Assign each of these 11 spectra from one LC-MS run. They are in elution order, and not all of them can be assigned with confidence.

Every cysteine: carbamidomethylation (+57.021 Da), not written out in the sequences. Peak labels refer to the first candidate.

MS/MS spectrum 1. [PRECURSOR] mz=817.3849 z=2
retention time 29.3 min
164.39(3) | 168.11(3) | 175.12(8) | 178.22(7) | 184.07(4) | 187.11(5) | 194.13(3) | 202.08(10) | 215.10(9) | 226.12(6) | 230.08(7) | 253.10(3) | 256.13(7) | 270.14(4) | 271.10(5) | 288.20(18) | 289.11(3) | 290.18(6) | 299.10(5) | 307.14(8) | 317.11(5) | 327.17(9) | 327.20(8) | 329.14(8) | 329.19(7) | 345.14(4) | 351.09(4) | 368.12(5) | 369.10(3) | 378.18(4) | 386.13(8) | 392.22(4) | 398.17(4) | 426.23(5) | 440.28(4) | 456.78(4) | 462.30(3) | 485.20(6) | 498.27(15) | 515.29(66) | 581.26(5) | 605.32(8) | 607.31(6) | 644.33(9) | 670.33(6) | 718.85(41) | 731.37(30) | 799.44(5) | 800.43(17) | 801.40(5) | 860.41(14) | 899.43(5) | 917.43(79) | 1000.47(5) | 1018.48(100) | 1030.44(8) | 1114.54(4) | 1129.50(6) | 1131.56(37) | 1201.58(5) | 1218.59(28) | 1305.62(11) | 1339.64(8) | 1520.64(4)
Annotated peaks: 184.07 [int. NS-H2O] | 187.11 [a2+] | 202.08 [int. NS] | 215.10 [b2+] | 226.12 [int. PQ] | 230.08 [int. DN] | 271.10 [int. NSS-H2O] | 289.11 [int. NSS] | 290.18 [y2+] | 299.10 [int. DNS-H2O] | 317.11 [int. DNS] | 327.17 [int. PQT] | 329.14 [b3+] | 398.17 [b4-H2O+] | 485.20 [b5-H2O+] | 498.27 [y4-NH3+] | 515.29 [y4+] | 644.33 [y5+] | 731.37 [y6+] | 860.41 [y7+] | 899.43 [y8-H2O+] | 917.43 [y8+] | 1000.47 [y9-H2O+] | 1018.48 [y9+] | 1114.54 [y10-NH3+] | 1131.56 [y10+] | 1218.59 [y11+] | 1305.62 [y12+]
Assignment: VDNSSLTGESEPQTR[Methyl]
Probability correct: 55%
Lower-ranked matches: none

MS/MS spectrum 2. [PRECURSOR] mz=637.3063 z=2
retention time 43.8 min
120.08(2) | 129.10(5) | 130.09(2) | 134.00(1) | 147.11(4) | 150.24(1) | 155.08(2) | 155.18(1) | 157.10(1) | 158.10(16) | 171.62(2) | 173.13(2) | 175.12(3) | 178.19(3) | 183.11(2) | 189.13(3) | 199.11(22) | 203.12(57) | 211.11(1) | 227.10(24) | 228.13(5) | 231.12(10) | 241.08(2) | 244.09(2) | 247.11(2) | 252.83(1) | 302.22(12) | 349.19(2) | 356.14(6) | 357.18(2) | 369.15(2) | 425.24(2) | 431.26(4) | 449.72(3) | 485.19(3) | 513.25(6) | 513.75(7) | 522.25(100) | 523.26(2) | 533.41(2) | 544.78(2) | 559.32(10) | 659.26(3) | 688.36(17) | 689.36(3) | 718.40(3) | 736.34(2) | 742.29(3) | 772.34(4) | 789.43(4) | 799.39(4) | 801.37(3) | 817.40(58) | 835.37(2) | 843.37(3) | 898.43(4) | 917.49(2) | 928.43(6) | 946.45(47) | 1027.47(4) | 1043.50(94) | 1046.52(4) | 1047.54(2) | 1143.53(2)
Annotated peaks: 189.13 [y1+] | 199.11 [int. PE-CO] | 203.12 [a2+] | 227.10 [int. PE] | 231.12 [b2+] | 302.22 [y2+] | 356.14 [int. PEE] | 431.26 [y3+] | 485.19 [int. PEEE] | 513.25 [y8-H2O++] | 513.75 [y8-NH3++] | 522.25 [y8++] | 559.32 [y4+] | 688.36 [y5+] | 742.29 [int. PEEEQE] | 799.39 [y6-H2O+] | 817.40 [y6+] | 928.43 [y7-H2O+] | 946.45 [y7+] | 1043.50 [y8+]
Assignment: MVPEEEQELR[Methyl]
Probability correct: 80%
Lower-ranked matches: MVPEEEQE[Methyl]LR, 5%
Too few site-determining ions to place the modification firmly.

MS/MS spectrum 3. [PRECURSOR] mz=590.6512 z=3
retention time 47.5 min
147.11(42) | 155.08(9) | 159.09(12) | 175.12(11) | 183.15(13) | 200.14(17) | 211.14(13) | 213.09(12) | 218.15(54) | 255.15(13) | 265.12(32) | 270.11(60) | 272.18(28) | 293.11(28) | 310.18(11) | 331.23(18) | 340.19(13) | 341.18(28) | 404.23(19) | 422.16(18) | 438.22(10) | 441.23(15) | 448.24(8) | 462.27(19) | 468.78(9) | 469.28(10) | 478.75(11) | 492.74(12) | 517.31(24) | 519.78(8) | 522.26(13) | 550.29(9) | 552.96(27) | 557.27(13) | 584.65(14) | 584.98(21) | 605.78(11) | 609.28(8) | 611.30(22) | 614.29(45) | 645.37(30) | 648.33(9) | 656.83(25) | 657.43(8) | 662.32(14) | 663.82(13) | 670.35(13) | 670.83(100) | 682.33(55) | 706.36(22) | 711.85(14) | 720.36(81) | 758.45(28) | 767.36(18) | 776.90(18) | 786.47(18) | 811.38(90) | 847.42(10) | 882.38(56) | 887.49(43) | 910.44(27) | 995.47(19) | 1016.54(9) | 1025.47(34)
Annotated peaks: nothing assigned
Assignment: no reliable match

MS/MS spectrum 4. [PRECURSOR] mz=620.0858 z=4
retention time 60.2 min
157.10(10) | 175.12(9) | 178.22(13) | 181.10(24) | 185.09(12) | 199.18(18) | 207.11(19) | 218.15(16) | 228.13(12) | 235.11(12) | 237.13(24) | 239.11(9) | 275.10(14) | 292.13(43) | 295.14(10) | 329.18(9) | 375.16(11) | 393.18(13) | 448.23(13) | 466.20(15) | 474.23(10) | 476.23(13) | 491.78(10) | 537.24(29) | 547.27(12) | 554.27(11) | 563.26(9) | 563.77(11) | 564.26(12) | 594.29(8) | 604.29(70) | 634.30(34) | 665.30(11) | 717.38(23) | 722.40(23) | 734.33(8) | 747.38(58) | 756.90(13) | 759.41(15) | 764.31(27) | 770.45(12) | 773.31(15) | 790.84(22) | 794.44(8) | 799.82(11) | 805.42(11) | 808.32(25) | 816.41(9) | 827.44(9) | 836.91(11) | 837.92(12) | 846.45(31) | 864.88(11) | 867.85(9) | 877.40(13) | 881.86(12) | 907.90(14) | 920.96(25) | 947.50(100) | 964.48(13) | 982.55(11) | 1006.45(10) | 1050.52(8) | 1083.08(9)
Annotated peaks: nothing assigned
Assignment: unknown

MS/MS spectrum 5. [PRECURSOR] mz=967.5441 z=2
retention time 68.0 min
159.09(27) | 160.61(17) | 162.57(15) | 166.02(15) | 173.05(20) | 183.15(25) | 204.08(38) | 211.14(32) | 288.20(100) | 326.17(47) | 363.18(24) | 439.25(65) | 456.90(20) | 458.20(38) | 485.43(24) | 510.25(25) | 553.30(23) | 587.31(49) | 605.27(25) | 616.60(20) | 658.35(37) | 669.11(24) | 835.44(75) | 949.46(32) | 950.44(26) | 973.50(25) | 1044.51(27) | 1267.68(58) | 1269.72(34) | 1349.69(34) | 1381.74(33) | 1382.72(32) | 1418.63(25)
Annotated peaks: 183.15 [a2+] | 211.14 [b2+] | 326.17 [int. PLD] | 439.25 [b4+] | 553.30 [int. PLDIN] | 658.35 [b12-NH3++] | 835.44 [y7+] | 1267.68 [y11+] | 1381.74 [y12+]
Assignment: LPLDINPVVHPHGHIFK at M+1
Probability correct: 85%
Lower-ranked matches: none
Chemical formula: C92H141N25O21
Share of listed intensity explained: 35%
Cleavages seen: 5 of 16
Stretches of unproven order: L1-P2, L3-D4, P7-H10, P11-K17

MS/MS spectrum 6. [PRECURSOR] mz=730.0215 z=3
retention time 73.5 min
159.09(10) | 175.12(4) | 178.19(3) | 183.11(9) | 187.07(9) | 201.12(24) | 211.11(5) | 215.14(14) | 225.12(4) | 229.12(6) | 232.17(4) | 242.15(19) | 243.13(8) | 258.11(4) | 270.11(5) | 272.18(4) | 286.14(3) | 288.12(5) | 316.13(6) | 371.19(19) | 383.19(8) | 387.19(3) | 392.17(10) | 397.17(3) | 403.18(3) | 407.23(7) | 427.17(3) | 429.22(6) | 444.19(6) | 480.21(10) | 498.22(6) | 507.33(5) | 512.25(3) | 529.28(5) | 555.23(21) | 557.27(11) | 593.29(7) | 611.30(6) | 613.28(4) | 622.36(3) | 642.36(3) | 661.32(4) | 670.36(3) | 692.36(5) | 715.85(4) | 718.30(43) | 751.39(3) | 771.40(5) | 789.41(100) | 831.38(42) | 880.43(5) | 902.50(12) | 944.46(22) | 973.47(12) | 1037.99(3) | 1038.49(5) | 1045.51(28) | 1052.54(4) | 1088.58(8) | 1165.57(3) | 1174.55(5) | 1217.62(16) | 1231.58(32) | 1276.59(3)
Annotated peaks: 159.09 [imm(W)] | 215.14 [a2+] | 225.12 [b2-H2O+] | 232.17 [y2+] | 243.13 [b2+] | 429.22 [b3+] | 507.33 [y4+] | 512.25 [b8++] | 622.36 [y5+] | 715.85 [y12++] | 751.39 [y6+] | 880.43 [y15++] | 973.47 [y16++] | 1037.99 [y17++] | 1038.49 [y17++ isotope] | 1165.57 [y10+] | 1276.59 [y11-NH3+]
Assignment: IEWLESHQDADIEDFKAK[Methyl]
Probability correct: 20%
Lower-ranked matches: IEWLESHQDADIEDFK[Methyl]AK, 15%
Too few site-determining ions to place the modification firmly.

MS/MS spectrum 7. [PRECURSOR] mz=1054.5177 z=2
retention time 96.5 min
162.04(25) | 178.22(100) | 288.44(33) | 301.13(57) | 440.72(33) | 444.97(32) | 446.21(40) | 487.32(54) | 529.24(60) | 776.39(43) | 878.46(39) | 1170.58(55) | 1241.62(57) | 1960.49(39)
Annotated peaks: 301.13 [b2+] | 529.24 [b4+] | 1170.58 [y10+] | 1241.62 [y11+]
Assignment: HYLDLSHATIEMYTSIGR at M+1
Probability correct: 60%
Lower-ranked matches: none

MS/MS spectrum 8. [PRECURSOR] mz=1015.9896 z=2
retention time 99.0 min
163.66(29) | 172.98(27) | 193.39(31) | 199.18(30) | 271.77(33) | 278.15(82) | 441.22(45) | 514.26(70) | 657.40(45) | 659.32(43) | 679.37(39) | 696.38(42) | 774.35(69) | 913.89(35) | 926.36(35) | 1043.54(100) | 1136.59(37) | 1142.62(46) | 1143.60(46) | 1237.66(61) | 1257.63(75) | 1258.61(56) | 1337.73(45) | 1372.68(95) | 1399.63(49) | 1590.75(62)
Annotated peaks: 278.15 [y2+] | 441.22 [y3+] | 514.26 [b4+] | 659.32 [y5+] | 696.38 [b6-H2O+] | 774.35 [y6+] | 1043.54 [b9+] | 1142.62 [b10+] | 1257.63 [b11+] | 1372.68 [b12+] | 1590.75 [b14+]
Assignment: RLEDLSESIVN[Deamidated]DFAYMK
Probability correct: 90%
Lower-ranked matches: none
Chemical formula: C89H139N21O31S
Share of listed intensity explained: 55%
Cleavages seen: 7 of 16
Stretches of unproven order: R1-D4, L5-I9, F13-A14, M16-K17

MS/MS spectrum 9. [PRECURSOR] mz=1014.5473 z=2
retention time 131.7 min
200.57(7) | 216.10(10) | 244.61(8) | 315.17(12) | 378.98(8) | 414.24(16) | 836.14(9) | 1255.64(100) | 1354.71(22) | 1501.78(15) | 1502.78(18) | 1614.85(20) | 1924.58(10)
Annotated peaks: 216.10 [b2+] | 315.17 [b3+] | 414.24 [b4+] | 1255.64 [y10+] | 1354.71 [y11+] | 1501.78 [y12+] | 1502.78 [y12+ isotope] | 1614.85 [y13+]
Assignment: NTVVLFVPQQE[Methyl]AWVVER
Probability correct: 15%
Lower-ranked matches: NTVVLFVPQQEAWVVE[Methyl]R, 15%; NTVVLFVPQQEAWVVER[Methyl], 5%
Too few site-determining ions to place the modification firmly.

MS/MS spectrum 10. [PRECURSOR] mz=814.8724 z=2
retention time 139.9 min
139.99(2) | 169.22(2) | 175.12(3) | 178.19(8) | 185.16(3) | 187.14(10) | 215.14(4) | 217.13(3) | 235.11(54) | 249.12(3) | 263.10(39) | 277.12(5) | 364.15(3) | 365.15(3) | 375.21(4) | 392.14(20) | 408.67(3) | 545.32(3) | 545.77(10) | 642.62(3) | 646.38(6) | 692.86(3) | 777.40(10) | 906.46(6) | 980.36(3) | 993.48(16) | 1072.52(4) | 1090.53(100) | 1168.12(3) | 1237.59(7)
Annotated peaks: 235.11 [a2+] | 249.12 [int. FE-CO] | 263.10 [b2+] | 277.12 [int. FE] | 364.15 [a3+] | 375.21 [y2+] | 392.14 [b3+] | 545.32 [y4+] | 545.77 [y9++] | 777.40 [y6+] | 906.46 [y7+] | 993.48 [y8+] | 1072.52 [y9-H2O+] | 1090.53 [y9+] | 1237.59 [y10+]
Assignment: DFEFPSEMTGIWR[Methyl]
Probability correct: 70%
Lower-ranked matches: none

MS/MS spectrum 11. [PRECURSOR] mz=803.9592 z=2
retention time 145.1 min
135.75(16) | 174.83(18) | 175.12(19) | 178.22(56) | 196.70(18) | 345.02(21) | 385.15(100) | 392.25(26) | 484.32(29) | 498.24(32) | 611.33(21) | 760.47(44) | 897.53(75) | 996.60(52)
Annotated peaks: 175.12 [y1+] | 385.15 [b3+] | 484.32 [y4+] | 498.24 [b4+] | 611.33 [b5+] | 760.47 [y6+] | 897.53 [y7+] | 996.60 [y8+]
Assignment: CLQ[Ammonia-loss]LIVHYIPVIR
Probability correct: 75%
Lower-ranked matches: none

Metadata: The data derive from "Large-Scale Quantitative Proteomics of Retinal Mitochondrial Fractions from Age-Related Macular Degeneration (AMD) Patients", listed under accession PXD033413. The sample material stems from Homo sapiens. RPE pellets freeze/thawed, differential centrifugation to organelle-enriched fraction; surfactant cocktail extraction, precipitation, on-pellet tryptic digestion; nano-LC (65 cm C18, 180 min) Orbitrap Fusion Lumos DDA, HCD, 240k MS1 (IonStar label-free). Proteins were subjected to digestion with trypsin. Measurements were performed with Orbitrap Fusion Lumos as the instrument.